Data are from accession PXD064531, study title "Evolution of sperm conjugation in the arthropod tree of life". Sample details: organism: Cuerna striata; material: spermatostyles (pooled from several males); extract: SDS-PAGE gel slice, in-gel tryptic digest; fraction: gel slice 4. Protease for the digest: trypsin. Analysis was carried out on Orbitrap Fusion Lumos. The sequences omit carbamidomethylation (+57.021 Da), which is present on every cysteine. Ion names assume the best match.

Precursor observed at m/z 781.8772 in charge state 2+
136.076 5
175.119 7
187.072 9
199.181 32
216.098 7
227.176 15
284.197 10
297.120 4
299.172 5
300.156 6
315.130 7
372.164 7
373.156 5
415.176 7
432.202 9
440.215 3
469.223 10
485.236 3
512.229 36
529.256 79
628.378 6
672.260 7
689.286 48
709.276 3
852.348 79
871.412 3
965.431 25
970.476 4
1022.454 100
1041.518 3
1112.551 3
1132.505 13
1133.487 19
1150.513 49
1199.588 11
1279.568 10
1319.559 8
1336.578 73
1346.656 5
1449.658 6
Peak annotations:
- y1 +R, 175.119
- y3 +PC, 432.202
- y4 +P, 529.256
- y5 +C, 689.286
- y6 +Y, 852.348
- y7 +L, 965.431
- y8 +G, 1022.454
- y9 +Q, 1150.513
- y11 +GE, 1336.578
- y12 +L, 1449.658
- b2 +LL, 227.176
- b3 +G, 284.197
- y3-NH3, 415.176
- y4-NH3, 512.229
- y5-NH3, 672.260
- y9-NH3, 1133.487
- y11-NH3, 1319.559
- a2, 199.181
- GE internal, 187.072
- GEQ-H2O internal, 297.120
- QGL internal, 299.172
- LGE internal, 300.156
- GEQ internal, 315.130
- Y immonium, 136.076
Call: LLGEQGLYCPPCR [secure, 99%]
Modified residues: only the fixed ones
Chemical formula: C67H107N19O20S2
Calculated monoisotopic mass: 1561.7381 Da
Precursor error: +1.1 ppm
Share of listed intensity explained: 87%
Cleavage: one end was not made by the enzyme
Order taken from the database: P11-C12